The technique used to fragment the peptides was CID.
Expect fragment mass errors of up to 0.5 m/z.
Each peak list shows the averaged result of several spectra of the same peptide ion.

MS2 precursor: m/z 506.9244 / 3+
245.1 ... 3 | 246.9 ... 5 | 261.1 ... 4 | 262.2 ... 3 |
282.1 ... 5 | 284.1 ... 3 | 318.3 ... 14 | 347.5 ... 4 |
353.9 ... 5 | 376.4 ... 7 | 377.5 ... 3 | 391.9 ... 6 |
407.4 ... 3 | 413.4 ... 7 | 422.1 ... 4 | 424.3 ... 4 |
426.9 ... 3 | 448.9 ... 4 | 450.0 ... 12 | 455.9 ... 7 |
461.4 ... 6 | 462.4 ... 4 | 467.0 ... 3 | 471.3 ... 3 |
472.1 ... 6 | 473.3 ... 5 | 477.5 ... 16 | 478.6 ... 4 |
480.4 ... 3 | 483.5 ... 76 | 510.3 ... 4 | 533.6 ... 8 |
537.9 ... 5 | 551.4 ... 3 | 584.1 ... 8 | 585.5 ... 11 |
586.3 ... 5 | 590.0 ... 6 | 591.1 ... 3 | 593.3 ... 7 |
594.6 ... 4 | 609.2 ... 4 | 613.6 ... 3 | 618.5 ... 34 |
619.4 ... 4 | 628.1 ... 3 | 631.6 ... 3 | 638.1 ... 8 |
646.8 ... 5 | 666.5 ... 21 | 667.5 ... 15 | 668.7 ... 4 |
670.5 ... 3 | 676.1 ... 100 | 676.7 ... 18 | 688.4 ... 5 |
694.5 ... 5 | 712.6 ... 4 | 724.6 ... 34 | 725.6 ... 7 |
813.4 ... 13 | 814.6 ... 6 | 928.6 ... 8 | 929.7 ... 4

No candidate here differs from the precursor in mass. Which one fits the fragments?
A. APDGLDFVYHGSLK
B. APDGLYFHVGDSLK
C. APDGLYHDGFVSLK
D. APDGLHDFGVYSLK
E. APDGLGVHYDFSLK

(D)
Matched b and y ions per candidate: 8 for A, 9 for B, 10 for C, 18 for D and 10 for E.

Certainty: near certain
Assignments: 676.1 is y12 2+ | 483.5 is y13 3+ | 618.5 is y11 2+ | 724.6 is y13 2+ | 666.5 is y6 | 477.5 is y13-H2O 3+ | 813.4 is y7 | 928.6 is y8 | 814.6 is y7 isotope | 510.3 is y4 | 929.7 is y8 isotope | 284.1 is b3